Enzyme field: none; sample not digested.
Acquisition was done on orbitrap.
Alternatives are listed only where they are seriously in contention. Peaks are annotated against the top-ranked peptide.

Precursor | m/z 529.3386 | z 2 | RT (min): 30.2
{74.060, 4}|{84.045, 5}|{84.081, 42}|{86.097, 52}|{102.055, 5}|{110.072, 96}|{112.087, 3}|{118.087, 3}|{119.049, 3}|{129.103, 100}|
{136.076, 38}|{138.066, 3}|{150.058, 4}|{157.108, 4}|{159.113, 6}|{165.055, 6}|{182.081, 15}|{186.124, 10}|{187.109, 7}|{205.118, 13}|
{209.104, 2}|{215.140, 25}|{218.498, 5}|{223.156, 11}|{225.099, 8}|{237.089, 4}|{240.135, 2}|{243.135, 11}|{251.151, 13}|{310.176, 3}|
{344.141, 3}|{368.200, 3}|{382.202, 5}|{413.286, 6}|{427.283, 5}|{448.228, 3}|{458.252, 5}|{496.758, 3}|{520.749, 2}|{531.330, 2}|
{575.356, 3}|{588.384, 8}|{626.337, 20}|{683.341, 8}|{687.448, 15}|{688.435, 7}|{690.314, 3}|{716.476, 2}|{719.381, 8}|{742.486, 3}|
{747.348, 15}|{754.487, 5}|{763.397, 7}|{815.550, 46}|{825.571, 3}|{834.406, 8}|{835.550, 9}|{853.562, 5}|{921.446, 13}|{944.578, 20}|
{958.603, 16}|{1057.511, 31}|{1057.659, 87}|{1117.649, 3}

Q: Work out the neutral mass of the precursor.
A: Subtract 1.00728 from the m/z and multiply the result by 2: 1056.663 Da.

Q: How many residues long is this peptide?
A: 9 residues long.

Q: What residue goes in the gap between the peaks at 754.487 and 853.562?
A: With a residue mass of 99.068, valine (V) matches the gap of 99.075.

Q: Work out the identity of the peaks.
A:
ion	m/z
y1 +V	118.09
y2 +S	205.12
y5 +RKV	588.38
y6 +V	687.45
y7 +K	815.55
y8 +E	944.58
b2 +LE	243.14
b6	754.49
b7 +V	853.56
b7 2+	427.28
y2-H2O	187.11
b7-H2O	835.55
a2	215.14
a7	825.57
imm E-H2O	84.05
imm K-NH3	84.08
imm L/I	86.10
imm E	102.06
imm R-NH3	112.09

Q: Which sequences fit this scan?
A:
* LEKVRKVSV (prob. 0.90)

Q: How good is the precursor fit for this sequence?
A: Error -2.7 ppm vs. calculated m/z 529.3400.

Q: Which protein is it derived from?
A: Caveolae-associated protein 1 (CAVIN1, Q6NZI2), residues 111 to 119.

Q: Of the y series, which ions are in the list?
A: y1, y2, y5, y6, y7 and y8.